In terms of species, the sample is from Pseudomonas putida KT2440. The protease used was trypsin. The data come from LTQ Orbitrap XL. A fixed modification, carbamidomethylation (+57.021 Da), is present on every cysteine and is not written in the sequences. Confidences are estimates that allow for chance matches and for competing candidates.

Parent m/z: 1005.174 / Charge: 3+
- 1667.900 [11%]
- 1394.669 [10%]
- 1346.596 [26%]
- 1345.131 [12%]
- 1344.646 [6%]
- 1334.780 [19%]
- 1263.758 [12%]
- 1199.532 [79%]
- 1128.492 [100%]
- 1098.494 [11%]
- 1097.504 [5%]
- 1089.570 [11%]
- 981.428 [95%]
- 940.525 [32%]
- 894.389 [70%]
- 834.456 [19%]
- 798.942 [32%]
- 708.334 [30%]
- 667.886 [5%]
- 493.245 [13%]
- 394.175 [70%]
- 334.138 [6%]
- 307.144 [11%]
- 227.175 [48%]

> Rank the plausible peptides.
1. LLVDGQASRPLLAFDAFAFSGESQVSCK | 99%

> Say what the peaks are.
y(10) at 1128.492 | y(9) at 981.428 | y(11) at 1199.532 | y(3) at 394.175 | y(8) at 894.389 | b(2) at 227.175 | b(15)++ at 798.942 | b(9) at 940.525 | y(6) at 708.334 | y(12) at 1346.596 | b(13) at 1334.780 | b(16)++ at 834.456 | y(4) at 493.245 | b(12) at 1263.758 | b(16) at 1667.900 | y(2) at 307.144 | y(25)++ at 1344.646 | internal-AFD at 334.138 | b(13)++ at 667.886

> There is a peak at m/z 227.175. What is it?
The peak at m/z 227.175 comes from b(2), that is, the first 2 residues (LL), charge 1+.

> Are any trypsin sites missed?
Zero.

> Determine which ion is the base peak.
The annotation at m/z 1128.492 is y(10), which stands for the last 10 residues (FSGESQVSCK), charge 1+.